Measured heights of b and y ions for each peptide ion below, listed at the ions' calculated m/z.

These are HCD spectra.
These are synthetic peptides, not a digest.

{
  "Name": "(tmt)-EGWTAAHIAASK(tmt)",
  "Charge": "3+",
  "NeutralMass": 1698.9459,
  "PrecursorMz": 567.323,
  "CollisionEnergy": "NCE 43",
  "msms": [[605.382, 999, "y4"], [845.435, 909, "b6"], [774.398, 779, "b5"], [703.361, 430, "b4"], [534.345, 380, "y3"], [463.308, 360, "y2"], [718.466, 280, "y5"], [376.276, 210, "y1"], [602.314, 180, "b3"], [491.751, 130, "b7 2+"], [359.213, 100, "b1"], [416.234, 90, "b2"], [855.525, 30, "y6"], [982.494, 30, "b7"], [548.293, 10, "b8 2+"]]
}

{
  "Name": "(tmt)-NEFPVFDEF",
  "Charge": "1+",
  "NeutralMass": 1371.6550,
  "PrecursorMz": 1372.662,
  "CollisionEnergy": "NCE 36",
  "msms": [[473.256, 999, "b2"], [620.324, 509, "b3"], [344.213, 310, "b1"], [717.377, 200, "b4"], [816.445, 100, "b5"], [1078.541, 70, "b7"], [753.345, 20, "y6"], [166.086, 10, "y1"], [963.514, 10, "b6"]]
}

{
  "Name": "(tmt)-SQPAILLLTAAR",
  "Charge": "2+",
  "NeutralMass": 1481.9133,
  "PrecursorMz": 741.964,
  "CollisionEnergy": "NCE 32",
  "msms": [[1038.667, 999, "y10"], [445.261, 736, "b2"], [317.202, 342, "b1"], [175.119, 289, "y1"], [1166.735, 289, "b9"], [726.435, 263, "b5"], [839.519, 263, "b6"], [952.603, 210, "b7"], [757.493, 158, "y7"], [1065.687, 158, "b8"], [613.351, 105, "b4"], [1308.809, 105, "b11"], [418.241, 53, "y4"], [531.325, 53, "y5"], [644.409, 53, "y6"], [870.577, 53, "y8"], [941.614, 53, "y9"], [246.156, 26, "y2"]]
}

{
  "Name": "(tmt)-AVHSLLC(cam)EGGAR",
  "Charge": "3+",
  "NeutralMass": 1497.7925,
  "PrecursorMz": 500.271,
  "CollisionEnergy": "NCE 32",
  "msms": [[312.687, 999, "b4 2+"], [649.272, 889, "y6"], [762.356, 669, "y7"], [269.171, 549, "b3 2+"], [400.276, 380, "b2"], [369.229, 320, "b5 2+"], [489.242, 290, "y5"], [537.335, 180, "b3"], [875.440, 170, "y8"], [624.367, 160, "b4"], [962.472, 150, "y9"], [425.771, 120, "b6 2+"], [175.119, 70, "y1"], [737.451, 70, "b5"], [301.207, 60, "b1"], [325.140, 60, "y6 2+"], [303.178, 50, "y3"], [850.535, 40, "b6"], [381.682, 30, "y7 2+"], [505.786, 30, "b7 2+"], [570.308, 20, "b8 2+"], [550.269, 10, "y10 2+"], [598.818, 10, "b9 2+"], [627.329, 10, "b10 2+"]]
}

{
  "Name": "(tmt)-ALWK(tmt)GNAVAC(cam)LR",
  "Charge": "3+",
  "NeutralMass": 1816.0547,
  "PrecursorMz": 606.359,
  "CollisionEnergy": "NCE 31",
  "msms": [[600.371, 999, "b3"], [765.437, 719, "b10 2+"], [685.421, 679, "b9 2+"], [758.935, 569, "y11 2+"], [175.119, 549, "y1"], [649.903, 529, "b8 2+"], [702.393, 480, "y10 2+"], [821.979, 450, "b11 2+"], [479.318, 290, "b4 2+"], [564.850, 290, "b6 2+"], [860.441, 280, "y8"], [414.291, 270, "b2"], [301.207, 260, "b1"], [609.353, 250, "y9 2+"], [618.339, 140, "y5"], [689.376, 130, "y6"], [507.829, 120, "b5 2+"], [519.271, 120, "y4"], [803.419, 80, "y7"], [288.203, 70, "y2"], [448.234, 40, "y3"]]
}